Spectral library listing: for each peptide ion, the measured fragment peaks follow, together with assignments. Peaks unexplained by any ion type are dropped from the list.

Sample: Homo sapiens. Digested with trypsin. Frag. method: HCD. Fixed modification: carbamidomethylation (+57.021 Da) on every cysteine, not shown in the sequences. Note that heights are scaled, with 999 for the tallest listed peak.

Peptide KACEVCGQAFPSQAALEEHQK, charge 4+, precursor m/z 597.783
101.07 297 imm. Q
102.06 144 imm. E
110.07 260 imm. H
120.08 999 imm. F
129.10 970 y(1)-H2O
133.04 395 imm. C(cam)
147.11 182 y(1)
186.09 221 internal-GQ
257.12 100 internal-GQA
295.14 120 internal-PSQ-H2O
313.15 130 internal-PSQ
346.12 136 internal-CGQ
384.19 118 internal-PSQA
412.23 107 y(3)
413.21 98 y(11)^3+
489.21 143 b(4)
502.72 98 b(9)^2+
588.28 315 b(5)
619.31 718 y(11)^2+
670.31 126 y(5)
692.85 171 y(12)^2+
748.31 122 b(6)
783.40 150 y(6)
854.44 126 y(7)
925.47 147 y(8)
1004.43 156 b(9)
1237.62 117 y(11)
Probability correct: 0.99